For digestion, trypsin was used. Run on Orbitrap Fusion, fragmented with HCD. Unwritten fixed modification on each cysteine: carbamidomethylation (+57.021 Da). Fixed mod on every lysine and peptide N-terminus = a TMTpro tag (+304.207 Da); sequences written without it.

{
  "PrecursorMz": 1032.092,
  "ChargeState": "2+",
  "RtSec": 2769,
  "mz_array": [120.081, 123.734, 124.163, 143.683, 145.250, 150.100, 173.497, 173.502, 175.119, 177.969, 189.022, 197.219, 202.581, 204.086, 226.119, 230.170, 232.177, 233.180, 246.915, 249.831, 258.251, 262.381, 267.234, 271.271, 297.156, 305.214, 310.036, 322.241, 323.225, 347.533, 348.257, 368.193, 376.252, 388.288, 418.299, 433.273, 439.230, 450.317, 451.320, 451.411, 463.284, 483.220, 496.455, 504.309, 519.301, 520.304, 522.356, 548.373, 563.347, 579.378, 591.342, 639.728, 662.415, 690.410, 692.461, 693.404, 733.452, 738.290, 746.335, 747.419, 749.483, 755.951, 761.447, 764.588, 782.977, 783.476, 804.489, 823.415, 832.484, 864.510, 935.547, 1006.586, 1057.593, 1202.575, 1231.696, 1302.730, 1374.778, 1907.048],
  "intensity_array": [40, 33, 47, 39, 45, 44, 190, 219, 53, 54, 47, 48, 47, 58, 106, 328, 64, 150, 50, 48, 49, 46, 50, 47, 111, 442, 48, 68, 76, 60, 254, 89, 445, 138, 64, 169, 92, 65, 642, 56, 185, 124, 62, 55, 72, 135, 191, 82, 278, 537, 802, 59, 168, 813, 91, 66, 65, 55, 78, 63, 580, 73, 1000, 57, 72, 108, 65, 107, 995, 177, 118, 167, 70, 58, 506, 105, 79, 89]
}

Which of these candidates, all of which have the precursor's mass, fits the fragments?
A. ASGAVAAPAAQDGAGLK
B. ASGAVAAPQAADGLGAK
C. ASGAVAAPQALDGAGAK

ASGAVAAPQAADGLGAK, candidate B. A count of matched b and y ions gives 13 for A, 18 for B and 15 for C.

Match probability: 99%
Peaks accounted for: y_1 at 451.320; y_2 at 522.356; y_3 at 579.378; y_4 at 692.461; y_5 at 749.483; y_6 at 864.510; y_7 at 935.547; y_8 at 1006.586; y_10 at 1231.696; y_11 at 1302.730; b_1 at 376.252; b_2 at 463.284; b_3 at 520.304; b_4 at 591.342; b_5 at 690.410; b_6 at 761.447; b_7 at 832.484; b_9 at 1057.593; a_1 at 348.257; a_4 at 563.347; a_5 at 662.415; a_6 at 733.452; a_7 at 804.489; int. PQ at 226.119; int. APQ at 297.156; int. AAPQ at 368.193; int. PQAAD at 483.220; intact tag at 305.214